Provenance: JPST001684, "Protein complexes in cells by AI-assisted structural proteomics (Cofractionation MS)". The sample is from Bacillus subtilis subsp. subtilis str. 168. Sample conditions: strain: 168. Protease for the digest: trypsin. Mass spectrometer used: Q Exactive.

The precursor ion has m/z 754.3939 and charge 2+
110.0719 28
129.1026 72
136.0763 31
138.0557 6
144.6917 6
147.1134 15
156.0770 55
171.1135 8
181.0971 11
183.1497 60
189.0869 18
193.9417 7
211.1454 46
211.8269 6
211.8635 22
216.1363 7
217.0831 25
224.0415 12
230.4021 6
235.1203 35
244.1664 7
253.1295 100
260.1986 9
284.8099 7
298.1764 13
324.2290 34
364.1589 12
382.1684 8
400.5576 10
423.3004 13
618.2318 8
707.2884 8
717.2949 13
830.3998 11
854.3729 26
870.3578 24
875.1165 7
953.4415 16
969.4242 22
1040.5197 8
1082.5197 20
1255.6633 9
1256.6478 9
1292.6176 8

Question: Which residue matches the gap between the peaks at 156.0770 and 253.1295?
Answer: Measured gap 97.0525 versus residue mass 97.0528: a match to proline (P).

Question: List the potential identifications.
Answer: KSPILVYGHMEPH [0.90]

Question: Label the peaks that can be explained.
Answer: {"110.0719": "immonium H", "136.0763": "immonium Y", "156.0770": "y1", "216.1363": "b2", "235.1203": "y2-H2O", "253.1295": "y2", "298.1764": "internal-SPI", "324.2290": "internal-PIL", "364.1589": "y3-H2O", "382.1684": "y3", "423.3004": "internal-PILV", "707.2884": "y6", "870.3578": "y7", "969.4242": "y8", "1082.5197": "y9", "1255.6633": "b11"}

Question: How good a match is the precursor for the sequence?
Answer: That is an error of +5.3 ppm, since the calculated m/z is 754.3899.